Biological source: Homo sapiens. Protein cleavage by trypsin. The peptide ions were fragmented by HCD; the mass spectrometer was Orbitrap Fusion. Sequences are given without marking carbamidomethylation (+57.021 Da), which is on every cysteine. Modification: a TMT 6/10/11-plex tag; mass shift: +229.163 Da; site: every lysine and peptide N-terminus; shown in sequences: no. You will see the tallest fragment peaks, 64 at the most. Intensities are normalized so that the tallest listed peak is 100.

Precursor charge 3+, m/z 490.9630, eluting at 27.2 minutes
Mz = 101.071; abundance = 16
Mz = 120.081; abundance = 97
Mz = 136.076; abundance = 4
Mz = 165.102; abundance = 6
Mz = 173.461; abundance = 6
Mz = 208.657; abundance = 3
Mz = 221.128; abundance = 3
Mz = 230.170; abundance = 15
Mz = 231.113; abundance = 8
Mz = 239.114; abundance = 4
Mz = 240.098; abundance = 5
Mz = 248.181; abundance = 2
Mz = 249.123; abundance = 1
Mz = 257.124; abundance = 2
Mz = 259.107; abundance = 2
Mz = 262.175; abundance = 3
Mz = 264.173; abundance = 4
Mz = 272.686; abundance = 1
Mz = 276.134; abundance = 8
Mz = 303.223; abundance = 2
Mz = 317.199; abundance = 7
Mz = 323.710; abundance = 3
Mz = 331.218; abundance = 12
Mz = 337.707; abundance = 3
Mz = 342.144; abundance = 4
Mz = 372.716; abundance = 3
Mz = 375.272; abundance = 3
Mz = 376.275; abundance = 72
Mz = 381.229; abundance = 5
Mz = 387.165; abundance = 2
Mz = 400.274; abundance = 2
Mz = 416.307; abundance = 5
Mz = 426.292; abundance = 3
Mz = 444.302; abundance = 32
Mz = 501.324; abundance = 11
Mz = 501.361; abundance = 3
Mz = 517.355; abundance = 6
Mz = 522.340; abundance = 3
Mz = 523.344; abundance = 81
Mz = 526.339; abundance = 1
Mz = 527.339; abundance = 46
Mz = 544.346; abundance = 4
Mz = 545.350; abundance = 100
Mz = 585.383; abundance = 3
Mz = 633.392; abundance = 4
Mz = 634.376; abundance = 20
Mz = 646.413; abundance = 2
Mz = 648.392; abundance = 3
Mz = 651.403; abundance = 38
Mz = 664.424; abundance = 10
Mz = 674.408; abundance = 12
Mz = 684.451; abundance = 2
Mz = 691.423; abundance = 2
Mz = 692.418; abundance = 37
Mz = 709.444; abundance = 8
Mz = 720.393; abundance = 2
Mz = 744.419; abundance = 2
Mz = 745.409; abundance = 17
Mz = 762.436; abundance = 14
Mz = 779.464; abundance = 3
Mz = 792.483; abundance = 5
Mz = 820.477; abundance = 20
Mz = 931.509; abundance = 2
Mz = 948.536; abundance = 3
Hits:
#1 TITFQQFK (prob. 99%)
Mods: only the fixed ones | Molecular formula: C64[13C]8H113N13[15N]2O17 | Share of listed intensity explained: 84% | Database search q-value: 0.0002 | From protein: Tubulin polymerization-promoting protein family member 2 (TPPP2, P59282) | Position in protein: 64-71 | Species: Homo sapiens | Observed mass: 1469.867 Da | Residues whose order the peaks leave open: none
Explained peaks: imm Q (101.07), imm F (120.08), internal TF-CO (221.13), tag ion (230.17), internal TF-H2O (231.11), internal TF (249.12), internal QQ (257.12), y2 2+ (262.18), internal FQ (276.13), a1 (303.22), b1 (331.22), y1 (376.28), a2 (416.31), b2-H2O (426.29), b2 (444.30), a3 (517.36), y2 (523.34), b3-H2O (527.34), b3 (545.35), y3-H2O (633.39), y3-NH3 (634.38), y3 (651.40), a4 (664.42), b4-H2O (674.41), b4 (692.42), y4-NH3 (762.44), y4 (779.46), a5 (792.48), b5 (820.48), b6-NH3 (931.51), b6 (948.54)